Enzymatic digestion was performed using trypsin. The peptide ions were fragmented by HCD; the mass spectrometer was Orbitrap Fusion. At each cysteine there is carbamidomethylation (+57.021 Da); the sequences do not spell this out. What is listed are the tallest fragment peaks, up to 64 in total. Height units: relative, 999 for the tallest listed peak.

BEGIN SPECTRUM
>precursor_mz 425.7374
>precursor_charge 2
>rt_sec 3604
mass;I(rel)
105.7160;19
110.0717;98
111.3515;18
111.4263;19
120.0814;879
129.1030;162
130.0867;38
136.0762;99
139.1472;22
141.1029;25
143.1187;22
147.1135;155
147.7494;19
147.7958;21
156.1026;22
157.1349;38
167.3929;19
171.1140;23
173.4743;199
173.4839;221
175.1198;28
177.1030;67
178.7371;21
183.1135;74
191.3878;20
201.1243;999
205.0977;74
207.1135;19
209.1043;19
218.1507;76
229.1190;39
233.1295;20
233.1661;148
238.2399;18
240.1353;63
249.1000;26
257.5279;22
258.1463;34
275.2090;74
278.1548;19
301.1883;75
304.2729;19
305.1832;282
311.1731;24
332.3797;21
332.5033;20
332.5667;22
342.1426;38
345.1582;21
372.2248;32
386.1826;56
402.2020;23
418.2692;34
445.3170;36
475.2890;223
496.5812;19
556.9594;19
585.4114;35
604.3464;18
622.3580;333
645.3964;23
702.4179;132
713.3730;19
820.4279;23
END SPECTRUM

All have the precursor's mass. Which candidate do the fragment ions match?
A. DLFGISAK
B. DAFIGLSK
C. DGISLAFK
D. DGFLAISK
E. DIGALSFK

A fits best. b and y ions matched: 7 for A, 1 for B, 1 for C, 2 for D and 3 for E.

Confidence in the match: firm
Labelled peaks: a2 at 201.1243, Imm-F at 120.0814, y6 at 622.3580, y3 at 305.1832, y5 at 475.2890, y1-H2O at 129.1030, y1 at 147.1135, y2 at 218.1507, internal FG at 205.0977, internal FG-CO at 177.1030, internal GIS-H2O at 240.1353, b2 at 229.1190, y1-NH3 at 130.0867, y4 at 418.2692, internal GIS at 258.1463, internal GI at 171.1140, internal GI-CO at 143.1187, y6-H2O at 604.3464